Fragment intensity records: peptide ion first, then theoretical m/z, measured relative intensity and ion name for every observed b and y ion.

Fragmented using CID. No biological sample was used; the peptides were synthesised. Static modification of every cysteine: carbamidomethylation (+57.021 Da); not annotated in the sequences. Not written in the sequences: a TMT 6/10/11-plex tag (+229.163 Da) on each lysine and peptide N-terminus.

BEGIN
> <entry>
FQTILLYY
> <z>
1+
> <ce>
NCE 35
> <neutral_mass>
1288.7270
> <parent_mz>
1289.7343
# m/z;相対強度;帰属
377.239;1.0;b1
505.297;7.0;b2
606.345;15.0;b3
719.429;33.0;b4
832.513;69.0;b5
945.597;100.0;b6
1108.660;66.0;b7
END

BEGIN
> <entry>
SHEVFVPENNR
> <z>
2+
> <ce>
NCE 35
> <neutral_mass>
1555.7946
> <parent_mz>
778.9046
# m/z;相対強度;帰属
289.162;5.0;y2
317.202;10.0;b1
403.205;21.0;y3
415.224;3.0;b5++
438.222;2.0;y7++
454.261;19.0;b2
487.756;2.0;y8++
513.284;2.0;b7++
532.247;6.0;y4
552.278;5.0;y9++
577.806;5.0;b8++
583.304;57.0;b3
620.807;7.0;y10++
629.300;89.0;y5
634.827;3.0;b9++
682.372;40.0;b4
691.849;6.0;b10++
728.369;26.0;y6
829.441;62.0;b5
875.437;50.0;y7
928.509;100.0;b6
974.505;53.0;y8
1025.562;2.0;b7
1103.548;25.0;y9
1154.604;15.0;b8
1240.607;24.0;y10
1268.647;2.0;b9
1382.690;8.0;b10
END

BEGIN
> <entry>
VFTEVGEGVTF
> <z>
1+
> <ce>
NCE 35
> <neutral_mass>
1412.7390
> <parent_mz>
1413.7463
# m/z;相対強度;帰属
476.307;7.0;b2
577.355;9.0;b3
706.397;47.0;b4
805.466;46.0;b5
862.487;21.0;b6
991.530;55.0;b7
1048.551;58.0;b8
1085.515;1.0;y10
1147.620;100.0;b9
1248.667;42.0;b10
END

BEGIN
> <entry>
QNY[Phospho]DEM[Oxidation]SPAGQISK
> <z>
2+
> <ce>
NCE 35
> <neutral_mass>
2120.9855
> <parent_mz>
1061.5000
# m/z;相対強度;帰属
358.229;9.0;b1
376.276;17.0;y1
463.308;35.0;y2
472.272;7.0;b2
576.392;22.0;y3
704.450;9.0;y4
715.301;9.0;b3
761.472;33.0;y5
830.328;100.0;b4
832.509;11.0;y6
929.562;79.0;y7
959.371;32.0;b5
1016.594;38.0;y8
1106.406;14.0;b6
1163.629;14.0;y9
1193.438;14.0;b7
1290.491;2.0;b8
1292.672;46.0;y10
1361.528;15.0;b9
1407.699;8.0;y11
1418.550;5.0;b10
1546.608;12.0;b11
1650.728;2.0;y12
1659.692;17.0;b12
1746.724;3.0;b13
1764.771;8.0;y13
END